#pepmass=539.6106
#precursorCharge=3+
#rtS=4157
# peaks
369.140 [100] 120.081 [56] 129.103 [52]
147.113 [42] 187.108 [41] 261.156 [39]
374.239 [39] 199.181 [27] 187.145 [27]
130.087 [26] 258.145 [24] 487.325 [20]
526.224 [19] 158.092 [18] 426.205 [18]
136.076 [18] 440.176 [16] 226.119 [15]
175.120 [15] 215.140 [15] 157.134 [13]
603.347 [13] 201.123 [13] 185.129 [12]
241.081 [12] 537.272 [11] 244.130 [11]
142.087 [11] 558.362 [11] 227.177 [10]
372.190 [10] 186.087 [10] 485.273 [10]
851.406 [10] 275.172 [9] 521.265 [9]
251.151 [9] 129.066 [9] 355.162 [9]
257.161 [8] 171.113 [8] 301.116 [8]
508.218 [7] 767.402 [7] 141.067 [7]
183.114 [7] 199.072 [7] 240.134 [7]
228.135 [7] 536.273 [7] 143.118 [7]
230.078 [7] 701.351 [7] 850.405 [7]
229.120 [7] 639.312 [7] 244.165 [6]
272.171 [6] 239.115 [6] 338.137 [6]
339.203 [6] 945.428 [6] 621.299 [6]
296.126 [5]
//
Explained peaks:
129.103	y1-H2O
130.087	y1-NH3
147.113	y1
158.092	a2
186.087	b2
244.130	y2-NH3
244.165	y4²⁺
261.156	y2
301.116	int DNA
355.162	b3-NH3
372.190	b3
374.239	y3
485.273	b4
487.325	y4
558.362	y5
701.351	b6
945.428	b8
Best candidate: NAK(+58.01)LSEEDNAILNK (0.75)
Observed mass: 1615.810 Da

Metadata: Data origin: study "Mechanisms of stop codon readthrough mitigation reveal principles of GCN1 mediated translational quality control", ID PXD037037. The study covers Caenorhabditis elegans and Homo sapiens. Proteolysis: trypsin. The measurements used Q Exactive HF as the mass spectrometer and HCD for fragmentation.